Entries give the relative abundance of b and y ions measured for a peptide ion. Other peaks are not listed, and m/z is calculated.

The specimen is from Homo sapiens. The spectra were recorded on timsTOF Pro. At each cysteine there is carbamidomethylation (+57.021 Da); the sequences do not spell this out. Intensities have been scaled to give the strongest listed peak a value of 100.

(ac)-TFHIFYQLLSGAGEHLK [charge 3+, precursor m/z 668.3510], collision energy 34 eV
291.1339 34 b2+
356.1928 51 y7++
397.2558 14 y3+
399.7089 44 y8++
426.2080 39 b6++
428.1928 90 b3+
490.2372 85 b7++
526.2984 31 y4+
541.2769 100 b4+
546.7793 23 b8++
583.3198 43 y5+
603.3213 29 b9++
654.3569 42 y6+
675.3481 15 b11++
688.3453 54 b5+
711.3784 55 y7+
731.8881 43 y13++
798.4105 95 y8+
851.4086 86 b6+
872.4281 50 b15++
911.4945 31 y9+
979.4672 40 b7+
1024.5786 39 y10+
1092.5513 29 b8+
1152.6372 8 y11+

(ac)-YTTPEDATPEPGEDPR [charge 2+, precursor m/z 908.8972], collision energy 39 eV
272.1717 68 y2+
307.1288 45 b2+
387.1987 32 y3+
408.1765 25 b3+
573.2627 7 y5+
634.2719 21 b5+
670.3155 71 y6+
749.2988 24 b6+
799.3581 26 y7+
820.3359 20 b7+
896.4108 100 y8+
921.3836 45 b8+
997.4585 7 y9+
1068.4956 7 y10+
1147.4790 23 b10+
1183.5226 18 y11+
1312.5652 6 y12+
1409.6179 14 y13+

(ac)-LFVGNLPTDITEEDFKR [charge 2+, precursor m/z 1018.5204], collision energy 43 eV
303.1703 100 b2+
303.2139 38 y2+
402.2387 27 b3+
450.2823 43 y3+
459.2602 44 b4+
565.3093 39 y4+
573.3031 70 b5+
686.3872 65 b6+
694.3519 48 y5+
783.4399 27 b7+
823.3945 25 y6+
924.4421 31 y7+
999.5146 26 b9+
1037.5262 28 y8+
1112.5986 16 b10+
1152.5531 35 y9+
1213.6464 6 b11+
1350.6536 28 y11+
1577.7805 12 y13+
1634.8020 8 y14+